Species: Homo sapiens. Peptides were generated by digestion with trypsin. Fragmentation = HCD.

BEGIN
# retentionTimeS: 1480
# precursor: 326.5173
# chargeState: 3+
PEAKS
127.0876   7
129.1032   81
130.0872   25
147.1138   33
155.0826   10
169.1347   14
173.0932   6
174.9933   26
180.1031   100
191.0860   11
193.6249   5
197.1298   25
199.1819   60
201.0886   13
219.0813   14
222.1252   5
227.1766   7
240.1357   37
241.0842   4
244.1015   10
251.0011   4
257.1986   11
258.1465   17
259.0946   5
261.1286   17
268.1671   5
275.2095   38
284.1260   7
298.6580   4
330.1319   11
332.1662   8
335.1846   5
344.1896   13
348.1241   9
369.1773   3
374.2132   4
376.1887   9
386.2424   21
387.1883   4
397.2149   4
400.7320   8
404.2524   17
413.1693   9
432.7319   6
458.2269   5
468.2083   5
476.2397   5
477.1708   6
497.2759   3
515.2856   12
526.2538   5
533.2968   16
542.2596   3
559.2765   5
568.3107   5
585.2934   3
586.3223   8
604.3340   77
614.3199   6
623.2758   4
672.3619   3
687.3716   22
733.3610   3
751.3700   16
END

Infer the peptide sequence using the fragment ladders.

Precursor m/z 326.5173, charge 3+, neutral mass 976.530 Da.

y series read C-terminus first; origin at water plus a proton (19.018):
y1 147.1138: +128.0960 = K
y2 275.2095: +128.0957 = K
y3 404.2524: +129.0429 = E
y4 533.2968: +129.0444 = E
y5 604.3340: +71.0372 = A
y6 751.3700: +147.0360 = M(+15.99)
Step from the final y ion to the whole peptide (MH+): 226.17 = maybe L/I + L/I

In the b series, reading runs from the N-terminus and begins at a proton (1.007):
b2 227.1766: +226.1693 = maybe L/I + L/I
b3 374.2132: +147.0366 = M(+15.99)

Result: {226.1693}M[+15.9949]AEEKK, incomplete where a mass is shown.

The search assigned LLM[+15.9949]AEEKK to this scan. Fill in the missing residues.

LL accounts for the 226.1693 gap (calc. 226.168).
Total: 976.526 Da calculated, 976.530 Da from the precursor.

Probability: 0.90
Competing matches: LIM[+15.9949]AEEKK (confidence 0.10)
Fragment annotation under the best match: 129.1032: y_1-H2O | 604.3340: y_5 | 199.1819: a_2 | 275.2095: y_2 | 147.1138: y_1 | 130.0872: y_1-NH3 | 687.3716: y_6-CH4SO | 386.2424: y_3-H2O | 404.2524: y_3 | 258.1465: y_4-H2O 2+ | 533.2968: y_4 | 751.3700: y_6 | 344.1896: y_6-CH4SO 2+ | 515.2856: y_4-H2O | 330.1319: int(AEE) | 257.1986: y_2-H2O | 376.1887: y_6 2+ | 348.1241: int(M[+15.9949]AE) | 400.7320: y_7-CH4SO 2+ | 332.1662: int(LM[+15.9949]A) | 586.3223: y_5-H2O | 227.1766: b_2 | 432.7319: y_7 2+ | 477.1708: int(M[+15.9949]AEE) | 458.2269: int(AEEK) | 193.6249: y_3-H2O 2+ | 387.1883: int(EEK) | 374.2132: b_3 | 369.1773: int(EEK-H2O) | 733.3610: y_6-H2O